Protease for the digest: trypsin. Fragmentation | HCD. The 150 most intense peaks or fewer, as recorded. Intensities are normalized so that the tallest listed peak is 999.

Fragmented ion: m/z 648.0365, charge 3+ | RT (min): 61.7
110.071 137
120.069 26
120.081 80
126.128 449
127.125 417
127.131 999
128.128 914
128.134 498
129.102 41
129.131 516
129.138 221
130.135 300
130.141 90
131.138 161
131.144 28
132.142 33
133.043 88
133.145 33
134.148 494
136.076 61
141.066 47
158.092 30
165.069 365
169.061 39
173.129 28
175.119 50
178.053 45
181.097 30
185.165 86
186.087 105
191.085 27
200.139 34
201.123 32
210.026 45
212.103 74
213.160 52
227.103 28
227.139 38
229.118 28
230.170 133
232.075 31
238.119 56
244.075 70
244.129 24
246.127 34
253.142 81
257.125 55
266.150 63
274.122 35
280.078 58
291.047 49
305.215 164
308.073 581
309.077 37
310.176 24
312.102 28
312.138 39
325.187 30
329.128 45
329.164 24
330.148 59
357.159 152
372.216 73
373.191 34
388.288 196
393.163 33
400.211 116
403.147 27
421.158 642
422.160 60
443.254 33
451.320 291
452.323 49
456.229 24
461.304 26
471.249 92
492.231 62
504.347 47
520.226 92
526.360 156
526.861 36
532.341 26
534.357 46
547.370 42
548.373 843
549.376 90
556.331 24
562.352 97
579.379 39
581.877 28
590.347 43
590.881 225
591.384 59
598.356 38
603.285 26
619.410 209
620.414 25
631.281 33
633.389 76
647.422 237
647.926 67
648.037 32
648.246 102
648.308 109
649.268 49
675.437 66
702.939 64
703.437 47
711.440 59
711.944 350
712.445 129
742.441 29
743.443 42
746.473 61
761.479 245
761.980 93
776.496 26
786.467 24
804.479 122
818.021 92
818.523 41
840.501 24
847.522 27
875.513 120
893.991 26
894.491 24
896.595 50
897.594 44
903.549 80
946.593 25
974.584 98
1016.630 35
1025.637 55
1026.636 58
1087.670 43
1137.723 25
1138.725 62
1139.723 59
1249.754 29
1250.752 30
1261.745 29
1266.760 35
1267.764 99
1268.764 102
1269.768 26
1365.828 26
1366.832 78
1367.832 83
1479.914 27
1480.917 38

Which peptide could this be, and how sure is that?
M[Oxidation]C[Carbamidomethyl]LVEIEK[TMTpro]APK[TMTpro]
ID confidence: 0.99
Other contenders: n/a

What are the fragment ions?
126.13 is tag reporter, 127.13 is tag reporter, 127.13 is tag reporter, 128.13 is tag reporter, 128.13 is tag reporter, 129.13 is tag reporter, 129.14 is tag reporter, 130.14 is tag reporter, 130.14 is tag reporter, 131.14 is tag reporter, 131.14 is tag reporter, 132.14 is tag reporter, 133.04 is imm(C(cam)), 133.15 is tag reporter, 134.15 is tag reporter, 185.17 is int LV-CO, 201.12 is int VE-CO, 213.16 is int LV, 229.12 is int VE, 244.08 is b2-CH4SO, 246.13 is int C[Carbamidomethyl]L-CO, 274.12 is int C[Carbamidomethyl]L, 280.08 is a2, 305.22 is cleaved tag, 308.07 is b2, 309.08 is b2+i, 357.16 is b3-CH4SO, 373.19 is int C[Carbamidomethyl]LV, 393.16 is a3, 403.15 is b3-H2O, 421.16 is b3, 422.16 is b3+i, 451.32 is y1, 452.32 is y1+i, 456.23 is b4-CH4SO, 492.23 is a4, 504.35 is int K[TMTpro]A, 520.23 is b4, 526.36 is y4^2, 526.86 is y4^2+i, 534.36 is int EK[TMTpro]-CO, 548.37 is y2, 549.38 is y2+i, 562.35 is int EK[TMTpro], 581.88 is y5-H2O^2, 590.88 is y5^2, 591.38 is y5^2+i, 619.41 is y3, 620.41 is y3+i, 633.39 is int EK[TMTpro]A, 648.04 is precursor^3, 675.44 is int IEK[TMTpro], 702.94 is y7-H2O^2, 703.44 is y7-H2O^2+i, 711.94 is y7^2, 712.45 is y7^2+i, 746.47 is int IEK[TMTpro]A, 761.48 is y8^2, 761.98 is y8^2+i, 804.48 is int EIEK[TMTpro], 818.02 is y9^2, 818.52 is y9^2+i

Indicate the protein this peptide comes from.
NADH-ubiquinone oxidoreductase 75 kDa subunit, mitochondrial (Ndufs1, Q91VD9, Mus musculus), residues 77 to 87.